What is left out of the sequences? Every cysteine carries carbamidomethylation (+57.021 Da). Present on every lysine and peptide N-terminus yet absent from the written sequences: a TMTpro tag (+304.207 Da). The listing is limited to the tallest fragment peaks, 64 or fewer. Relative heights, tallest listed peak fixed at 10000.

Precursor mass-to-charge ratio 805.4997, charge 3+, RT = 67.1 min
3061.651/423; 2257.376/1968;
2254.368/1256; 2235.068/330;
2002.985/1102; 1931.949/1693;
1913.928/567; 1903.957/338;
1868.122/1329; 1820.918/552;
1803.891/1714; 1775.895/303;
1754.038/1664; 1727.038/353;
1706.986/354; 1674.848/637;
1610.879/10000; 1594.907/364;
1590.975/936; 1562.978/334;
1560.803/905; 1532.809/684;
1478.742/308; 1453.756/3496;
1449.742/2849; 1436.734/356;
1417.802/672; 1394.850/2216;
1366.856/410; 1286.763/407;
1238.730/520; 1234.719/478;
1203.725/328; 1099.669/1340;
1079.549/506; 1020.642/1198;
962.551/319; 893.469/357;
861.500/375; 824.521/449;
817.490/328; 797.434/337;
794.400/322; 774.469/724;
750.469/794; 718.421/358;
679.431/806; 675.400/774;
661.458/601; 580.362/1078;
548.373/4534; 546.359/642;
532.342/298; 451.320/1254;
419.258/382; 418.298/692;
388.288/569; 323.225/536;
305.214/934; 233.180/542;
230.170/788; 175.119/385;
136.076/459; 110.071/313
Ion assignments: y1 +K (451.32), y2 +P (548.37), y3 +I (661.46), y4 +Y (824.52), y6 +PV (1020.64), b1 +L (418.30), b2 +Q (546.36), b3 +E (675.40), b4 +V (774.47), b5 +S (861.50), b6 +T (962.55), b7 +K (1394.85), b9 +PV (1590.98), b10 +Y (1754.04), a7 (1366.86), a9 (1562.98), imm Y (136.08), intact tag (305.21)
Candidate: LQEVSTKPVYIPK (99%)
Modified residues: only the fixed ones | Monoisotopic mass: 2413.4766 Da | Precursor mass error: +0.3 ppm | Bonds covered: 11 of 12 | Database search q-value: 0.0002 | Protein's organism: Rattus norvegicus

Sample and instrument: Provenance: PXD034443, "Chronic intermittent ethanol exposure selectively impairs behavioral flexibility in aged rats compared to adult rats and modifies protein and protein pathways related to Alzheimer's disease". The specimen is from Rattus norvegicus. Recorded for this sample: material: hippocampus; time: aged (70 weeks old at start); tmt mix: ethanol gavage and water gavage rats; fraction: 16. The protease here was trypsin. Instrument used: Q Exactive HF.